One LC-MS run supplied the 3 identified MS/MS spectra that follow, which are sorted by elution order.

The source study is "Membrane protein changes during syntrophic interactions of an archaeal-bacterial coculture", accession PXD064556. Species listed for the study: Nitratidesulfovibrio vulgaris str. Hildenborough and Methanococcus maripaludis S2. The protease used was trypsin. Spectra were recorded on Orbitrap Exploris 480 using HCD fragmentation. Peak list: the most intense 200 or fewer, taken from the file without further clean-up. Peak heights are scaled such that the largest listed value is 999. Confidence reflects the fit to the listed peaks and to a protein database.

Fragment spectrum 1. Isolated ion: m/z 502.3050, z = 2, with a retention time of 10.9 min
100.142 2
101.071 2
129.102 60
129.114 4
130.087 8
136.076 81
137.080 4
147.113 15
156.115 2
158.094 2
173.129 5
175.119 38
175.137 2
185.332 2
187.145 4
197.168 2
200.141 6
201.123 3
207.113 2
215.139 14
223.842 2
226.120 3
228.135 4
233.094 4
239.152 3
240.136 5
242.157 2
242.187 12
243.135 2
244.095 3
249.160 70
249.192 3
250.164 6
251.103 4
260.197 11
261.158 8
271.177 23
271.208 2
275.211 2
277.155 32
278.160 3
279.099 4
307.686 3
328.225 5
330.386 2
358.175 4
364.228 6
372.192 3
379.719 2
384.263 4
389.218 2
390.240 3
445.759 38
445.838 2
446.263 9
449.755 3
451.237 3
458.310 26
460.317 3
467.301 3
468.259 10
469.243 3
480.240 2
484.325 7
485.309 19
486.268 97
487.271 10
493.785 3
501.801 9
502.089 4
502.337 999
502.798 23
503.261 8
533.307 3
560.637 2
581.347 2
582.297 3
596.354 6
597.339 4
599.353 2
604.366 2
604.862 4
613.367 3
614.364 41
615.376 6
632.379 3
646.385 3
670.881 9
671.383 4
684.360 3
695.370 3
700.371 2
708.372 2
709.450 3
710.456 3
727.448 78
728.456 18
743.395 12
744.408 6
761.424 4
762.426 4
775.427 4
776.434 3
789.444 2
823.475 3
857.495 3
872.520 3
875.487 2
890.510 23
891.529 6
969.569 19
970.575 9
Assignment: LYLKPQGGK, 99%
Modifications: none
Explained intensity: 31%
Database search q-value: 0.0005
Residues whose order the peaks leave open: none
Identified fragments: 101.071 immonium Q; 129.102 y1-H2O; 130.087 y1-NH3; 136.076 immonium Y; 137.080 immonium Y+i; 147.113 y1; 226.120 int PQ; 242.187 int LK; 249.160 a2; 250.164 a2+i; 261.158 y3; 277.155 b2; 278.160 b2+i; 307.686 y6^2; 364.228 y7^2; 372.192 y4-NH3; 389.218 y4; 390.240 b3; 445.759 y8^2; 446.263 y8^2+i; 467.301 int LKPQ; 469.243 y5-NH3; 486.268 y5; 487.271 y5+i; 493.785 precursor-NH3^2; 597.339 y6-NH3; 614.364 y6; 727.448 y7; 728.456 y7+i; 857.495 b8; 890.510 y8

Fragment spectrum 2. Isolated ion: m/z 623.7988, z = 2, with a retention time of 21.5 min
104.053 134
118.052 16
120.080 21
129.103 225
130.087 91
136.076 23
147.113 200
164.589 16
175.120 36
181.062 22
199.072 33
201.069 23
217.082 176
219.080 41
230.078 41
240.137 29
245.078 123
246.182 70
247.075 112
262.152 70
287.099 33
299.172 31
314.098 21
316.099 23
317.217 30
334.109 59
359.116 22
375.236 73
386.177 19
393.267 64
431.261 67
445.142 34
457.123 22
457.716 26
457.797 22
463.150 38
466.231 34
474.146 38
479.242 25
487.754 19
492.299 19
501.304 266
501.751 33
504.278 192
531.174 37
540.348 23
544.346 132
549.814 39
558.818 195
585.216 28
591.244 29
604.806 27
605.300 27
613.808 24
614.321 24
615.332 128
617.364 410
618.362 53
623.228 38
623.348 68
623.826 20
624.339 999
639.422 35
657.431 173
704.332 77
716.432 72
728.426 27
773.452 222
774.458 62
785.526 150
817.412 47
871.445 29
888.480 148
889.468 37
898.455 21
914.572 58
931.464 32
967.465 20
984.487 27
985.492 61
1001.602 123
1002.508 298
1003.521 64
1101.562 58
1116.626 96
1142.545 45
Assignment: DENDGVIEISR, 99%
Modifications: none
Explained intensity: 27%
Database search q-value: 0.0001
Residues whose order the peaks leave open: D1-E2
Identified fragments: 175.120 y1; 217.082 a2; 245.078 b2; 262.152 y2; 287.099 int NDG; 359.116 b3; 375.236 y3; 457.123 b4-NH3; 474.146 b4; 504.278 y4; 531.174 b5; 617.364 y5; 618.362 y5+i; 716.432 y6; 773.452 y7; 774.458 y7+i; 871.445 y8-NH3; 888.480 y8; 985.492 y9-NH3
Further peaks fit a co-eluting peptide: MDSEKILNAVK (2+, m/z 624.34): 147.113 y1; 246.182 y2; 247.075 b2; 317.217 y3; 334.109 b3; 431.261 y4; 463.150 b4; 544.346 y5; 591.244 b5; 657.431 y6; 704.332 b6; 785.526 y7; 817.412 b7; 914.572 y8; 931.464 b8; 1001.602 y9; 1101.562 b10; 1116.626 y10

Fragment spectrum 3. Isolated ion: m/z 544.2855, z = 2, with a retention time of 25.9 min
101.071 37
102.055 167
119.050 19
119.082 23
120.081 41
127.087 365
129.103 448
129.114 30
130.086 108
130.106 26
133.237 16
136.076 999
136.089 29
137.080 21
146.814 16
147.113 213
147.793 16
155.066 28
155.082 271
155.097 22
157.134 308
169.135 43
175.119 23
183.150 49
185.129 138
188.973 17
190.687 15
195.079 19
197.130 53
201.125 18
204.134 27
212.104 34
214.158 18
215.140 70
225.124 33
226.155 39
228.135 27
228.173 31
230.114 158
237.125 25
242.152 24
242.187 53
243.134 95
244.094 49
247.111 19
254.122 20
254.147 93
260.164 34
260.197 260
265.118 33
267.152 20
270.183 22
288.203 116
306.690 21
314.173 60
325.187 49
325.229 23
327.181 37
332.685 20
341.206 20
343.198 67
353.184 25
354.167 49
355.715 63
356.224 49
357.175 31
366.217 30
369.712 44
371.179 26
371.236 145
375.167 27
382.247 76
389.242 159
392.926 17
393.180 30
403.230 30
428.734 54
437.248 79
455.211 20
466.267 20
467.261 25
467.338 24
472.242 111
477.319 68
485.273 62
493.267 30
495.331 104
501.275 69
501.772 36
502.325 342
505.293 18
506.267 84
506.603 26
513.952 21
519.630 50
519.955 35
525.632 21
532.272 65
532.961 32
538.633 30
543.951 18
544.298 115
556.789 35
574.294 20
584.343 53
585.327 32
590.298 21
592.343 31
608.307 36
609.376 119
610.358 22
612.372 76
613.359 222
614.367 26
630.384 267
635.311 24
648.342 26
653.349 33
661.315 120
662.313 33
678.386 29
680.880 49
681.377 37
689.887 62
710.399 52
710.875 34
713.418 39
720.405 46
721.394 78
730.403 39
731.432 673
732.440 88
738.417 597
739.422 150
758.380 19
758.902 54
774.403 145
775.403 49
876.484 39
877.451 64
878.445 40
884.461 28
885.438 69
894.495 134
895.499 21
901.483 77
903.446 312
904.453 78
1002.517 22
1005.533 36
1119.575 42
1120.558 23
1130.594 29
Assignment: AIELEEDLR, 90%
Modifications: none
Explained intensity: 15%
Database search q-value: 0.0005
Residues whose order the peaks leave open: A1-I2
Identified fragments: 102.055 immonium E; 129.114 immonium R; 157.134 a2; 175.119 y1; 185.129 b2; 288.203 y2; 314.173 b3; 403.230 y3; 532.272 y4; 661.315 y5; 662.313 y5+i; 774.403 y6; 775.403 y6+i; 885.438 y7-H2O; 903.446 y7; 904.453 y7+i
Further peaks fit a co-eluting peptide: GPVKINEYTQIELK (3+, m/z 544.64): 147.113 y1; 155.082 b2; 260.197 y2; 382.247 b4; 389.242 y3; 495.331 b5; 502.325 y4; 609.376 b6; 630.384 y5; 731.432 y6; 738.417 b7; 894.495 y7; 901.483 b8; 1130.594 b10